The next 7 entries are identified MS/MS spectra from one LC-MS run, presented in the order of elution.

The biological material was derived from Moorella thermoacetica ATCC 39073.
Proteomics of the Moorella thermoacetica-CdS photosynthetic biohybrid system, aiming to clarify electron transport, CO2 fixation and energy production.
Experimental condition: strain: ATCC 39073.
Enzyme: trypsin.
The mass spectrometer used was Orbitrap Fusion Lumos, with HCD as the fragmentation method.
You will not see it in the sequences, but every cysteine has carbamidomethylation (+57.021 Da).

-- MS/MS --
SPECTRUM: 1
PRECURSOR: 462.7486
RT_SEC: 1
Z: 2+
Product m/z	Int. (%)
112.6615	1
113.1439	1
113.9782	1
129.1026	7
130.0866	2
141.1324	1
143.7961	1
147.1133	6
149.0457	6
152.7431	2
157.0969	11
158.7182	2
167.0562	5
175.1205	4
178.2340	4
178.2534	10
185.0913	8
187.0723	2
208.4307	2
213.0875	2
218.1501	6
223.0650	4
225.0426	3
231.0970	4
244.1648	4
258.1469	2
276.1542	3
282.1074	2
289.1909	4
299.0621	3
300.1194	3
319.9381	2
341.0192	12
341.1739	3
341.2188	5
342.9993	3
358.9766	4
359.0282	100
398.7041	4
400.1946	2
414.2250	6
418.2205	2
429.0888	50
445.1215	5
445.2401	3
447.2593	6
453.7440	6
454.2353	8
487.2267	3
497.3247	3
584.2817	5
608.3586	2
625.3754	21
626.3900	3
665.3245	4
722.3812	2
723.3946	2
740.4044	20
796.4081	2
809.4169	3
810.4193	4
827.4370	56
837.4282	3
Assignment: PSDQRPPK
Match confidence: very strong, 99%
Modifications: none; Observed mass: 923.483 Da
Peak identities:
  827.4370 y7
  625.3754 y5
  740.4044 y6
  157.0969 a2
  185.0913 b2
  454.2353 p-17^2
  129.1026 y1-18
  147.1133 y1
  453.7440 p-18^2
  414.2250 y7^2
  341.2188 y3
  584.2817 b5
  810.4193 y7-17
  244.1648 y2
  497.3247 y4
  487.2267 SDQR internal
  341.1739 b6^2
  300.1194 b3
  809.4169 y7-18
  400.1946 DQR internal
  130.0866 y1-17
  282.1074 b3-18
  608.3586 y5-17
  722.3812 y6-18

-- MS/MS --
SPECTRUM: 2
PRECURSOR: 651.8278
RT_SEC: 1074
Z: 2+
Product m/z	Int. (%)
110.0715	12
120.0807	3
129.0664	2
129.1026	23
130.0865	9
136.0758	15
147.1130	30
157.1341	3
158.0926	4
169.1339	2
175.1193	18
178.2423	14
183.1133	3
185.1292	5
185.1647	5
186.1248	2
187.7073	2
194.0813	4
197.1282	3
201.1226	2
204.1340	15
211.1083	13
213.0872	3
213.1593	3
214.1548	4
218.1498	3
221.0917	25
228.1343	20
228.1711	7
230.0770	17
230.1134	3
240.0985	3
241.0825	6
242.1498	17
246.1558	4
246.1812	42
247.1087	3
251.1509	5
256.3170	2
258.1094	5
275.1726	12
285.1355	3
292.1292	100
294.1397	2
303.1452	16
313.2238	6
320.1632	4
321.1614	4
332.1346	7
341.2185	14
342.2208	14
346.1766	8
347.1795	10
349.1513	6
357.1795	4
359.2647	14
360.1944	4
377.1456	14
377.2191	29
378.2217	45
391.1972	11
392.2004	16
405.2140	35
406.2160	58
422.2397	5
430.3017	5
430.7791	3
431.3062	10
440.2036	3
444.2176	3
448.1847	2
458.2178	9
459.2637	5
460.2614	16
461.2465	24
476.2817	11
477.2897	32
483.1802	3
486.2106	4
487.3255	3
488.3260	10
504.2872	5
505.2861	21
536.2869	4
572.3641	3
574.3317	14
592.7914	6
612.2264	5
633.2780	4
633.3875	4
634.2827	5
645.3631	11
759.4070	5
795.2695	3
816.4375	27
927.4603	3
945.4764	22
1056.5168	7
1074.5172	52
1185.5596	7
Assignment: VQEEGNAISQAR as its M+1 isotope
Match confidence: very strong, 99%
Modifications: none; Species: Moorella thermoacetica; Observed mass: 1301.641 Da (M+1 peak)
Peak identities:
  1074.5172 y10
  816.4375 y8
  461.2465 y4
  945.4764 y9
  228.1343 b2
  175.1193 y1
  574.3317 y5
  211.1083 b2-17
  645.3631 y6
  1185.5596 y11-17
  1056.5168 y10-18
  592.7914 y11-18^2
  759.4070 y7
  357.1795 b3
  158.0926 y1-17
  246.1558 y2
  927.4603 y9-18
  444.2176 y4-17

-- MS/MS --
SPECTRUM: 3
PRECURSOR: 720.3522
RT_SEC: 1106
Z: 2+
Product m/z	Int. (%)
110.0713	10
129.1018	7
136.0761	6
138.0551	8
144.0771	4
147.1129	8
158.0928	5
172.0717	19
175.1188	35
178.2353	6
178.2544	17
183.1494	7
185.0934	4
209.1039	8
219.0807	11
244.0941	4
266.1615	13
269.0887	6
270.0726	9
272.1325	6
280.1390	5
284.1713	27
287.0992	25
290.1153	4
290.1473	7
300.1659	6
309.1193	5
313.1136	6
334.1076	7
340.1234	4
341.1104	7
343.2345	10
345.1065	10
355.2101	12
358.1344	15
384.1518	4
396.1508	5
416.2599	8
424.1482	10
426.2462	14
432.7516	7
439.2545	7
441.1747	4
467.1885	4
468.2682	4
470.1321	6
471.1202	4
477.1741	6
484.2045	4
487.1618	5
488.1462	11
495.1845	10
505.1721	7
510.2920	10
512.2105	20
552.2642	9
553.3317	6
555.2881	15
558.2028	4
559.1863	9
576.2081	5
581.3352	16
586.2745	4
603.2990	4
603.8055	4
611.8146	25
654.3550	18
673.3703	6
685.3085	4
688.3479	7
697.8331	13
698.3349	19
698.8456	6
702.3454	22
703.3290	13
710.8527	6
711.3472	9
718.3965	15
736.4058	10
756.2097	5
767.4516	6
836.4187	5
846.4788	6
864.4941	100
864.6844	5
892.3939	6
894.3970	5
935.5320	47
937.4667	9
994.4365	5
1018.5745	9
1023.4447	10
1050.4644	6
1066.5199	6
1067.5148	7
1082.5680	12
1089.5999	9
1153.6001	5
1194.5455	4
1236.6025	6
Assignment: TDRETYQEVAAR as its M+1 isotope
Match confidence: strong, 90%
Modifications: none; Species: Moorella thermoacetica; Observed mass: 1438.690 Da (M+1 peak)
Peak identities:
  175.1188 y1
  611.8146 y10^2
  1023.4447 b8
  937.4667 y8
  711.3472 p-17^2
  416.2599 y4
  1067.5148 y9 iso1
  673.3703 y6
  1066.5199 y9
  136.0761 Y immonium
  710.8527 p-18^2
  300.1659 y3-17
  894.3970 b7
  836.4187 y7
  158.0928 y1-17
  603.8055 y10-17^2 iso1
  603.2990 y10-17^2

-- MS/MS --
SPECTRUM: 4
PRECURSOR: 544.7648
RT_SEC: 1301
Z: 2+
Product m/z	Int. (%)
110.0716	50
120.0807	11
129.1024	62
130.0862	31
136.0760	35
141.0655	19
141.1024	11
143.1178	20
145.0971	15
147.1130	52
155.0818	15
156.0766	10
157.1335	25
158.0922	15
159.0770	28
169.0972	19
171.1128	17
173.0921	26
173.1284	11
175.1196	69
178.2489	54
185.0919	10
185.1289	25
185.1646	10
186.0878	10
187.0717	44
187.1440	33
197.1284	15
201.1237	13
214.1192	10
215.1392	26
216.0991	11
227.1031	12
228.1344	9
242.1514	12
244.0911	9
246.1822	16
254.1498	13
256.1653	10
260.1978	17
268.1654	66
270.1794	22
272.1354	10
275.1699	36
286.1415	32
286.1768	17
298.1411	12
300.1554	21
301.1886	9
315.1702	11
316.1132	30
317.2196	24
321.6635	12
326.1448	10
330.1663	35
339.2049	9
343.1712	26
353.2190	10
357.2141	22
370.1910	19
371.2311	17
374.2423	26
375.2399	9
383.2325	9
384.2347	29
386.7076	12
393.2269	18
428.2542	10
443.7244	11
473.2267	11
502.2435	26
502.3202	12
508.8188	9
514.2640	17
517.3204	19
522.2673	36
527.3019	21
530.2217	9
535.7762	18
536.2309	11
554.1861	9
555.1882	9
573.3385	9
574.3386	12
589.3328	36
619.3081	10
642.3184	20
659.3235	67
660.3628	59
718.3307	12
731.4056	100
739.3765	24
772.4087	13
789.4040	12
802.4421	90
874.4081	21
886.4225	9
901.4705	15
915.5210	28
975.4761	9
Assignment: GEEIHEFAR as its M+1 isotope
Match confidence: very strong, 99%
Modifications: none; Observed mass: 1087.515 Da (M+1 peak)
Peak identities:
  175.1196 y1
  659.3235 y5
  110.0716 H immonium
  187.0717 b2
  522.2673 y4
  330.1663 y5^2
  316.1132 b3
  159.0770 a2
  393.2269 y3
  158.0922 y1-17
  772.4087 y6
  386.7076 y6^2
  120.0807 F immonium

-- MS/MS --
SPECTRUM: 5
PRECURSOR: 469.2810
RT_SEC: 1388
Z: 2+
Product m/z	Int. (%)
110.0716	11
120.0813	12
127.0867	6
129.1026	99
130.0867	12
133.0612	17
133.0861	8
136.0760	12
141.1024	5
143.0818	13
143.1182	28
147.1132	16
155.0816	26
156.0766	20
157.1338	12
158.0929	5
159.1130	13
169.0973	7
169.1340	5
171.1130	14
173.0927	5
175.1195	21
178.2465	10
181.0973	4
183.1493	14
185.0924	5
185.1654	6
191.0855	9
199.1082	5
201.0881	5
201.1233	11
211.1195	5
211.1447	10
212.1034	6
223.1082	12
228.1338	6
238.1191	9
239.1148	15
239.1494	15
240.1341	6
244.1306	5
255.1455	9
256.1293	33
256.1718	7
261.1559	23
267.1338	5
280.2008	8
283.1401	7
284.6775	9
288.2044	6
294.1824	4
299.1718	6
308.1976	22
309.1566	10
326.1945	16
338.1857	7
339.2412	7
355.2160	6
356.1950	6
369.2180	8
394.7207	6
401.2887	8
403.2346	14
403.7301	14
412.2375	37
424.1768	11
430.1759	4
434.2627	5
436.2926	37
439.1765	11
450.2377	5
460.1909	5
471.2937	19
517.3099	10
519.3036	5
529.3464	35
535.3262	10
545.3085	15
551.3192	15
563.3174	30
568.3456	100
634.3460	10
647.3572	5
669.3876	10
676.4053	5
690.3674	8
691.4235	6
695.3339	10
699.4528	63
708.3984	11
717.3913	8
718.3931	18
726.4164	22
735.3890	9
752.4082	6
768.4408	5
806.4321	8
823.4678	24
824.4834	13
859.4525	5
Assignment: IPGTPPIKN as its M+1 isotope
Match confidence: very strong, 99%
Modifications: none; Species: Moorella thermoacetica; Observed mass: 936.547 Da (M+1 peak)
Peak identities:
  568.3456 y5
  436.2926 PPIK internal
  412.2375 y8^2
  256.1293 PGT internal
  563.3174 b6
  823.4678 y8
  261.1559 y2
  308.1976 PPI internal
  726.4164 y7
  471.2937 y4
  133.0612 y1
  326.1945 y6-18^2
  545.3085 b6-18
  551.3192 y5-17
  183.1493 a2
  403.7301 y8-17^2
  403.2346 y8-18^2
  708.3984 y7-18
  535.3262 a6
  211.1447 b2
  669.3876 y6
  238.1191 PGT-18 internal
  284.6775 y5^2
  369.2180 b4
  339.2412 PIK internal
  450.2377 PGTPP internal
  244.1306 y2-17
  676.4053 b7

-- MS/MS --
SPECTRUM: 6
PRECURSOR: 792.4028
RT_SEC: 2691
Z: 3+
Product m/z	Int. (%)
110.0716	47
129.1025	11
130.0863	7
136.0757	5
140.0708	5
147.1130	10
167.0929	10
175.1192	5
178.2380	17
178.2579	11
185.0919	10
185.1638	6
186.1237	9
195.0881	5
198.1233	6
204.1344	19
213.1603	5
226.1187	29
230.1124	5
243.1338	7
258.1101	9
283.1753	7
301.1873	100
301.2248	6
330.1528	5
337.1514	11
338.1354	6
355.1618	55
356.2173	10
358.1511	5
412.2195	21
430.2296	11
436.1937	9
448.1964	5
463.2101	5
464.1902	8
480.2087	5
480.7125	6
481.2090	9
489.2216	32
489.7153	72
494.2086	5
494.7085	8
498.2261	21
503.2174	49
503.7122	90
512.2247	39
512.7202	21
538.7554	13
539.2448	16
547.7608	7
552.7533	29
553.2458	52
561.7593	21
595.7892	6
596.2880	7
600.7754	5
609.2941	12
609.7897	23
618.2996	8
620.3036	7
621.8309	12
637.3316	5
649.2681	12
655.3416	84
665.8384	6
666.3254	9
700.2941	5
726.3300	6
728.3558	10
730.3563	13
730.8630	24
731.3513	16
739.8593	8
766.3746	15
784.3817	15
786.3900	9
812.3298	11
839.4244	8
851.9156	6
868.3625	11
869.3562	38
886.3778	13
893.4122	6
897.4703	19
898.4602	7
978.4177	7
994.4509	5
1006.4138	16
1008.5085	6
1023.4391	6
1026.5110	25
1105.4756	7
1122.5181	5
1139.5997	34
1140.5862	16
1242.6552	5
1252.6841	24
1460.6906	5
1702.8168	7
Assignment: QTGGHGQYGHVIIEIEPQEPGK as its M+1 isotope
Match confidence: very strong, 99%
Modifications: none; Observed mass: 2374.187 Da (M+1 peak)
Peak identities:
  301.1873 y3
  503.7122 b10-17^2
  655.3416 y6
  355.1618 EPQ internal
  553.2458 b11-17^2
  503.2174 b10-18^2
  110.0716 H immonium
  512.2247 b10^2
  869.3562 b9-17
  1139.5997 y10
  226.1187 PQ internal
  552.7533 b11-18^2
  1026.5110 y9
  1252.6841 y11
  730.8630 b14-18^2 iso1
  609.7897 b12-17^2
  412.2195 y4-18
  561.7593 b11^2
  204.1344 y2
  897.4703 y8
  1006.4138 b10-17
  766.3746 y7-18
  784.3817 y7
  730.3563 b14-18^2
  886.3778 b9
  609.2941 b12-18^2
  649.2681 b7-17
  337.1514 EPQ-18 internal
  129.1025 y1-18
  868.3625 b9-18
  812.3298 b8-17
  430.2296 y4
  167.0929 GH-28 internal
  356.2173 IIE internal
  147.1130 y1
  481.2090 b5
  258.1101 QE internal
  666.3254 b13-17^2
  186.1237 y2-18
  786.3900 p-17^3
  618.2996 b12^2
  464.1902 b5-17
  130.0863 y1-17
  283.1753 y3-18
  243.1338 IE internal
  1702.8168 b16-17
  1105.4756 b11-17
  851.9156 b16-17^2
  665.8384 b13-18^2
  1008.5085 y9-18
  198.1233 PQ-28 internal
  185.1638 VI-28 internal
  1023.4391 b10
  1122.5181 b11
  195.0881 GH internal
  637.3316 y6-18
  213.1603 VI internal
  136.0757 Y immonium
  1460.6906 b14-17
  463.2101 b5-18
  358.1511 YGH internal
  230.1124 b2

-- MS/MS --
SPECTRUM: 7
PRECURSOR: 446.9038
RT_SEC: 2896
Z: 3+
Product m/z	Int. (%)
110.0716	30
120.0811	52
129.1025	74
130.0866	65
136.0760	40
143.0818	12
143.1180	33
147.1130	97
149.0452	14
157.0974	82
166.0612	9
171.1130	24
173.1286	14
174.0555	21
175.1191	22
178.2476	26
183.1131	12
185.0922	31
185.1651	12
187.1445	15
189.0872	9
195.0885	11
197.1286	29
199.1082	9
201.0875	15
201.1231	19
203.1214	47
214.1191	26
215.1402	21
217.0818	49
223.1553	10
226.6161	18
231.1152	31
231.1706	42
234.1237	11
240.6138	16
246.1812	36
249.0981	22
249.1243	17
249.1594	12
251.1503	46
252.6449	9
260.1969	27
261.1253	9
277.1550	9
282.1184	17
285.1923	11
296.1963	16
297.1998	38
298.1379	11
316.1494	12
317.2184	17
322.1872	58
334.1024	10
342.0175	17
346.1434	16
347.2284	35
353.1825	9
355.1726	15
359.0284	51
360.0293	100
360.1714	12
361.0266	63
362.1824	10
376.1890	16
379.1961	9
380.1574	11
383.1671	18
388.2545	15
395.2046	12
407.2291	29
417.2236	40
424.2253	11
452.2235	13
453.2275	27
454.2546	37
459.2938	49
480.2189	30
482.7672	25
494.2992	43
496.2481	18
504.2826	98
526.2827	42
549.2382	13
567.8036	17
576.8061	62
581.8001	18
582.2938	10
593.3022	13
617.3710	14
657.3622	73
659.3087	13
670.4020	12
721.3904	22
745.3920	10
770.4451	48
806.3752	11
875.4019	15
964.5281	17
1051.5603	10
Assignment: SPTSGHLYFSLK as its M+2 isotope
Match confidence: very strong, 99%
Modifications: none; Observed mass: 1337.690 Da (M+2 peak)
Peak identities:
  147.1130 y1
  157.0974 a2
  129.1025 y1-18
  657.3622 y5
  130.0866 y1-17
  576.8061 y10^2
  120.0811 F immonium
  770.4451 y6
  494.2992 y4
  526.2827 y9^2
  417.2236 y11^3
  136.0760 Y immonium
  454.2546 y7^2
  347.2284 y3
  185.0922 b2
  110.0716 H immonium
  480.2189 PTSGH internal
  260.1969 y2
  482.7672 y8^2
  383.1671 TSGH internal
  567.8036 y10-18^2
  964.5281 y8
  282.1184 SGH internal
  549.2382 b6-18
  593.3022 PTSGHL internal
  395.2046 SGHL internal
  424.2253 LYF internal
  1051.5603 y9